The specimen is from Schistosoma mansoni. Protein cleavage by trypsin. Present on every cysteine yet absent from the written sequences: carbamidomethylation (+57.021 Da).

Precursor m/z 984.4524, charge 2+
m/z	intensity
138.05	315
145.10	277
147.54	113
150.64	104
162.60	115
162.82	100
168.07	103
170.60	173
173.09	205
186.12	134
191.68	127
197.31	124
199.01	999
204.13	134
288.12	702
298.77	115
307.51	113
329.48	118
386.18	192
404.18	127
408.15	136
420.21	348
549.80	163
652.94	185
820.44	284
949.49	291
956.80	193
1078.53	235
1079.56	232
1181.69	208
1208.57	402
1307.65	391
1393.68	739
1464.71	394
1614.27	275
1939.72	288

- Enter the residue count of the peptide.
  19 residues long.

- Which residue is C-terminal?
  K, lysine.

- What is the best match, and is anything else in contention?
  * TADSEASVEEESGKKSEGK: 99%

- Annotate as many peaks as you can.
  a(2) at 145.10, b(2) at 173.09, y(2)-H2O at 186.12, y(2) at 204.13, b(3) at 288.12, y(4) at 420.21, y(8) at 820.44, y(9) at 949.49, y(10) at 1078.53, y(13) at 1393.68, y(14) at 1464.71

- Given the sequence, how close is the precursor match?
  Computed m/z 984.4556, giving -3.3 ppm error.